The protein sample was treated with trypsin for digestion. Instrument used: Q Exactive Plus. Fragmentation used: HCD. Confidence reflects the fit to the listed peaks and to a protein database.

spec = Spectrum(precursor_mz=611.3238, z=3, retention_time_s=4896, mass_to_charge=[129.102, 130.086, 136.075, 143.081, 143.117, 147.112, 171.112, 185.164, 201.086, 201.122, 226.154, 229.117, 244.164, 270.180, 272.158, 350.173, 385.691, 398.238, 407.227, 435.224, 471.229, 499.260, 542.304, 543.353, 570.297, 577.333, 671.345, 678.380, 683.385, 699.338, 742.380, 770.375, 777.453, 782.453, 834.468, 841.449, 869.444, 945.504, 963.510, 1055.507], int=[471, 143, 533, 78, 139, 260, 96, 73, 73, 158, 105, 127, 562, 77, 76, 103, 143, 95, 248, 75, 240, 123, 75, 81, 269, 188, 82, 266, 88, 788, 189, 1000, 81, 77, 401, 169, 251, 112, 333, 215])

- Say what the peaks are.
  {"147.112": "y1", "244.164": "y2", "407.227": "y3", "577.333": "y5", "678.380": "y6", "777.453": "y7", "834.468": "y8", "963.510": "y9", "471.229": "b5", "570.297": "b6", "699.338": "b7", "350.173": "b7^2+", "770.375": "b8", "385.691": "b8^2+", "869.444": "b9", "435.224": "b9^2+", "1055.507": "b11", "129.102": "y1-H2O", "130.086": "y1-NH3", "226.154": "y2-H2O", "945.504": "y9-H2O", "542.304": "a6", "671.345": "a7", "742.380": "a8", "841.449": "a9", "143.117": "AV-CO internal", "171.112": "AV internal", "201.086": "EA internal", "201.122": "VT internal", "229.117": "EV internal", "272.158": "TGL internal", "136.075": "immonium Y"}

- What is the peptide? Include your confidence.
  RAGGEVEAVEGVTGLYPK (confident)

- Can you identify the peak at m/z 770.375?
  Peak at m/z 770.375, assigned b8: the first 8 residues (RAGGEVEA), charge 1+.

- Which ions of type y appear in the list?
  y1, y2, y3, y5, y6, y7, y8 and y9.

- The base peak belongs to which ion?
  m/z 770.375 represents b8, namely the first 8 residues (RAGGEVEA), charge 1+.